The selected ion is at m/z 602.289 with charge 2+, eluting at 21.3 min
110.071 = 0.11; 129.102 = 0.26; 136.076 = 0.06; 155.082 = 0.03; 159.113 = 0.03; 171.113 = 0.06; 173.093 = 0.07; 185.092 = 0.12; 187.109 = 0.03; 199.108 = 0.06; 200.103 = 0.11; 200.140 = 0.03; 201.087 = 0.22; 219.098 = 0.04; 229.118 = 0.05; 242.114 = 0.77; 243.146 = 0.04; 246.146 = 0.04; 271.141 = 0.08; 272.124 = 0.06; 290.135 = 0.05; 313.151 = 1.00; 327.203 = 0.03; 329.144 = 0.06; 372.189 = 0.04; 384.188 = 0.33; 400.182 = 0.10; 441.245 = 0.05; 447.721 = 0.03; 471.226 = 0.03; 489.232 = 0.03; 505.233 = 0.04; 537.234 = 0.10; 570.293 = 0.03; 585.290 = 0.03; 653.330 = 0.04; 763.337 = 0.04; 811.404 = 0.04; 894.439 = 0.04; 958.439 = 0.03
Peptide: PTKNPDGTM[Oxidation]NL 0.90
Formula: C49H82N14O19S
Intensity explained: 12%
Cleavages seen: 6 of 10
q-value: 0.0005
Protein match: SUMO-conjugating enzyme UBC9 (UBE2I, P63279)
Taxon: Homo sapiens
Precursor neutral mass: 1202.563 Da
Peaks accounted for:
171.113 → a2
199.108 → b2
229.118 → y2-NH3
246.146 → y2
327.203 → b3
441.245 → b4
570.293 → p-CH4SO²⁺
653.330 → b6
763.337 → y7
811.404 → b8
894.439 → b9-CH4SO
958.439 → b9

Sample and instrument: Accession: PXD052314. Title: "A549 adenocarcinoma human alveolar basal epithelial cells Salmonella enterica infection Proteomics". Species listed for the study: Escherichia coli and Homo sapiens. Conditions of this sample: strain: A549; material: cells. Digestion enzyme: none used. Tandem mass spectra were obtained on Orbitrap Exploris 480 by means of HCD fragmentation.